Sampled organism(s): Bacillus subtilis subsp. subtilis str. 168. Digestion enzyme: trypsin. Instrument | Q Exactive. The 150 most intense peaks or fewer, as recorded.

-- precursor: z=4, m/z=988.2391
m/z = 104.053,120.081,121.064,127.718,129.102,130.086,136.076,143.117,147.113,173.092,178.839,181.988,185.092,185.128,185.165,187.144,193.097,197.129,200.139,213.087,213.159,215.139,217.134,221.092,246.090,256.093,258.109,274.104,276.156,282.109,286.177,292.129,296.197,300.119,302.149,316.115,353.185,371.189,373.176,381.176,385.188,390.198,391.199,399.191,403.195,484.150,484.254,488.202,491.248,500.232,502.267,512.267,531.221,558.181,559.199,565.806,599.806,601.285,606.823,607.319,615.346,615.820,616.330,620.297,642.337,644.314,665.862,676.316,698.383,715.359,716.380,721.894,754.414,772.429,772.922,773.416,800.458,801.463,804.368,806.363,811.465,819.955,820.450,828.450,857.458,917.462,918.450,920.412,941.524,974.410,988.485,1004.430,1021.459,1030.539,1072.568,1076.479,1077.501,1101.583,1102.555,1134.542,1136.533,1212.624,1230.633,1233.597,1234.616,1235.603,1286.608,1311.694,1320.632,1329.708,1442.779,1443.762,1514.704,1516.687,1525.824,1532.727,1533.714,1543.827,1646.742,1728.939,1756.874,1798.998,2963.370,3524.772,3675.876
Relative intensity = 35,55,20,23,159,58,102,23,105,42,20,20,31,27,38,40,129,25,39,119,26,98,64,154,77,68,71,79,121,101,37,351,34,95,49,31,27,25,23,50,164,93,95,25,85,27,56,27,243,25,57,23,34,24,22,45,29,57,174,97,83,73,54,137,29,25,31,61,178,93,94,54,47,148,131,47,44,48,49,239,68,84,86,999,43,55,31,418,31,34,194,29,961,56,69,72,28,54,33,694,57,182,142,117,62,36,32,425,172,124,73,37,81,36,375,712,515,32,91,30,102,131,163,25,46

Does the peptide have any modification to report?
No, there is none to report.

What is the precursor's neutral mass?
Using (m/z − 1.00728) × 4, the mass is 3948.927 Da.

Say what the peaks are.
828.45 b8, 1021.46 y8, 1532.73 y13, 1134.54 y9, 1311.69 b13-H2O, 920.41 y7, 1525.82 b15-H2O, 491.25 y4, 806.36 y6, 1212.62 b12-H2O, 606.82 b12-H2O^2, 1320.63 y11, 129.10 y1-H2O, 772.43 b15^2, 1230.63 b12, 620.30 y5, 1799.00 b18, 1329.71 b13, 276.16 y2, 213.09 PD internal, 1233.60 y10, 147.11 y1, 282.11 PDS-H2O internal, 215.14 LT internal, 300.12 PDS internal, 390.20 y3, 715.36 b7, 1646.74 y14, 820.45 b16-H2O^2 iso1, 403.20 PFGT internal, 819.96 b16-H2O^2, 615.35 PFGTVL internal, 1514.70 y13-H2O, 274.10 GSE internal, 246.09 MN internal, 615.82 b12^2, 1442.78 b14, 1076.48 y19^2, 1072.57 b10, 256.09 GSE-H2O internal, 130.09 y1-NH3, 502.27 PFGTV internal, 120.08 imm F, 616.33 a6, 721.89 b14^2, 302.15 PFG internal, 173.09 TA internal, 187.14 LT-CO internal, 185.17 VL-CO internal, 286.18 TLA internal, 104.05 imm M, 531.22 TNWE internal, 1543.83 b15, 185.09 PD-CO internal, 316.12 AED internal, 941.52 b19-H2O^2, 1004.43 y8-NH3, 185.13 AL internal, 213.16 VL internal, 644.31 b6, 197.13 LT-H2O internal, 373.18 y3-NH3, 512.27 b5-NH3

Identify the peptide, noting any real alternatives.
KVTAEDALPFGTVLTLAATGSEMNPDSVITNWETNEK
Assignment confidence: confident, 99%

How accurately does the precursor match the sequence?
The error is -0.8 ppm relative to the theoretical m/z of 988.2398.